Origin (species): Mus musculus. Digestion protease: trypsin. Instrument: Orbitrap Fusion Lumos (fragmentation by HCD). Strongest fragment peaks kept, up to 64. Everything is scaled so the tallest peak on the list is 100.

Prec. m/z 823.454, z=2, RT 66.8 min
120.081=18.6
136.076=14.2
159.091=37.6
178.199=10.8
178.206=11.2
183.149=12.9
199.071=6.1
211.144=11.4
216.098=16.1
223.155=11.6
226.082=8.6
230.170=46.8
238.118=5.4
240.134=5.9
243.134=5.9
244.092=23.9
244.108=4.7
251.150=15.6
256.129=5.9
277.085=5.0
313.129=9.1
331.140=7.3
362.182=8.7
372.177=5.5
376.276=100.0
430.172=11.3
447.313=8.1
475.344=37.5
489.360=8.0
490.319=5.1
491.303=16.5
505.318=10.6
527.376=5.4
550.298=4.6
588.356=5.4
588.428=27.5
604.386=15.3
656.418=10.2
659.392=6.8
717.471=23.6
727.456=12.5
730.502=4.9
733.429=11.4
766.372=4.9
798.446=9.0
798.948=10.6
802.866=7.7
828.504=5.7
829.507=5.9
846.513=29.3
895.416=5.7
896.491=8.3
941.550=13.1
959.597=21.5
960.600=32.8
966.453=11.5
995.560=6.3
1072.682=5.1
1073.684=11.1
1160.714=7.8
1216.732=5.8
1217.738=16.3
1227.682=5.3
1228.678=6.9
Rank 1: NEWGSLLEELVK(+229.16)
Confidence: confident
Modifications: a TMT 6/10/11-plex tag on K12 | Chemical formula: C72[13C]4H121N16[15N]O23 | Monoisotopic mass: 1644.8926 Da | Share of listed intensity explained: 51% | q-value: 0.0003 | Source protein: ATP-dependent 6-phosphofructokinase, liver type (Pfkl, P12382) | Residues: 130-141 | Organism: Mus musculus
What each peak is:
120.081=18.6 unknown
136.076=14.2 unknown
159.091=37.6 W immonium
178.199=10.8 unknown
178.206=11.2 unknown
183.149=12.9 unknown
199.071=6.1 unknown
211.144=11.4 unknown
216.098=16.1 a2
223.155=11.6 unknown
226.082=8.6 b2-H2O
230.170=46.8 tag ion
238.118=5.4 unknown
240.134=5.9 unknown
243.134=5.9 LE internal
244.092=23.9 b2
244.108=4.7 WG internal
251.150=15.6 unknown
256.129=5.9 unknown
277.085=5.0 unknown
313.129=9.1 WGS-H2O internal
331.140=7.3 WGS internal
362.182=8.7 unknown
372.177=5.5 LEE internal
376.276=100.0 y1
430.172=11.3 b3
447.313=8.1 unknown
475.344=37.5 y2
489.360=8.0 unknown
490.319=5.1 unknown
491.303=16.5 unknown
505.318=10.6 unknown
527.376=5.4 unknown
550.298=4.6 unknown
588.356=5.4 unknown
588.428=27.5 y3
604.386=15.3 unknown
656.418=10.2 unknown
659.392=6.8 unknown
717.471=23.6 y4
727.456=12.5 unknown
730.502=4.9 unknown
733.429=11.4 unknown
766.372=4.9 unknown
798.446=9.0 unknown
798.948=10.6 unknown
802.866=7.7 unknown
828.504=5.7 y5-H2O
829.507=5.9 y5-H2O M+1
846.513=29.3 y5
895.416=5.7 unknown
896.491=8.3 unknown
941.550=13.1 unknown
959.597=21.5 y6
960.600=32.8 unknown
966.453=11.5 unknown
995.560=6.3 unknown
1072.682=5.1 y7
1073.684=11.1 unknown
1160.714=7.8 unknown
1216.732=5.8 y9
1217.738=16.3 unknown
1227.682=5.3 unknown
1228.678=6.9 unknown